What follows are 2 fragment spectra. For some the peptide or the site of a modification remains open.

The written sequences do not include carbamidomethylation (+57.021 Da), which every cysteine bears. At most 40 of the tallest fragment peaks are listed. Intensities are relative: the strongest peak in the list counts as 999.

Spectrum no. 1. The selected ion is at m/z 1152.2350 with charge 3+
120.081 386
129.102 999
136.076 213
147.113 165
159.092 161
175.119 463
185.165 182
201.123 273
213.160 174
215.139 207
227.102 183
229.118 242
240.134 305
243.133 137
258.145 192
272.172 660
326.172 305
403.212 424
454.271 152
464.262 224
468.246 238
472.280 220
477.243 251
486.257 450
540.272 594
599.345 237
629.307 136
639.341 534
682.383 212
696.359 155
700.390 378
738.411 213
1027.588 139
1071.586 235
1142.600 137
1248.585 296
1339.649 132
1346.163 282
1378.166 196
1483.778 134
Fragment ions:
| m/z | ion |
|---|---|
| 175.12 | y1 |
| 272.17 | y2 |
| 403.21 | y3 |
| 540.27 | y4 |
| 639.34 | y5 |
| 738.41 | y6 |
| 1378.17 | y22²⁺ |
| 229.12 | b2 |
| 486.26 | b4 |
| 599.35 | b5 |
| 700.39 | b6 |
| 1339.65 | y11-CH4SO |
| 1346.16 | y22-CH4SO²⁺ |
| 468.25 | b4-H2O |
| 682.38 | b6-H2O |
| 201.12 | a2 |
| 185.17 | VL-CO internal |
| 213.16 | VL internal |
| 215.14 | LT internal |
| 227.10 | PE internal |
| 240.13 | EK-H2O internal |
| 243.13 | EL internal |
| 258.15 | EK internal |
| 326.17 | PEV internal |
| 472.28 | KELT internal |
| 696.36 | PEVLQE internal |
| 159.09 | W immonium |
Proposed peptides:
- VEKELTPEVLQEWLDELEEM[Oxidation]M[Oxidation]LVVHMPR, 0.85
- another sequence or form, 0.15
Modified residues: oxidation on M20 and oxidation on M21
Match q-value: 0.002
Measured neutral mass: 3453.683 Da

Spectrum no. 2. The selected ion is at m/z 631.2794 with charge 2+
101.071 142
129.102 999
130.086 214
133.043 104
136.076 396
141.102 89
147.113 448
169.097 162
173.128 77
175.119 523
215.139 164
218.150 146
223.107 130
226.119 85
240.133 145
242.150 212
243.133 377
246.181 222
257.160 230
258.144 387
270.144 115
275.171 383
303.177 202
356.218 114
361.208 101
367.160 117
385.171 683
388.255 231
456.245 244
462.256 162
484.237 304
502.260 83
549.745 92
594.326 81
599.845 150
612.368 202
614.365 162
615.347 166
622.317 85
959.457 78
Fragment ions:
| m/z | ion |
|---|---|
| 147.11 | y1 |
| 594.33 | y5 |
| 549.75 | y9²⁺ |
| 129.10 | y1-H2O |
| 130.09 | y1-NH3 |
| 223.11 | a2 |
| 101.07 | Q immonium |
| 133.04 | C(cam) immonium |
| 136.08 | Y immonium |
Proposed peptides:
- YSCQEGDKFK, 0.65
- another sequence or form, 0.35
Measured neutral mass: 1260.544 Da

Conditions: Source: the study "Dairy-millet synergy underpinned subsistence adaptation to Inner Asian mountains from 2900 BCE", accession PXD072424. Species sampled: Homo sapiens. The proteins had been digested by trypsin. The instrument used was Q Exactive HF.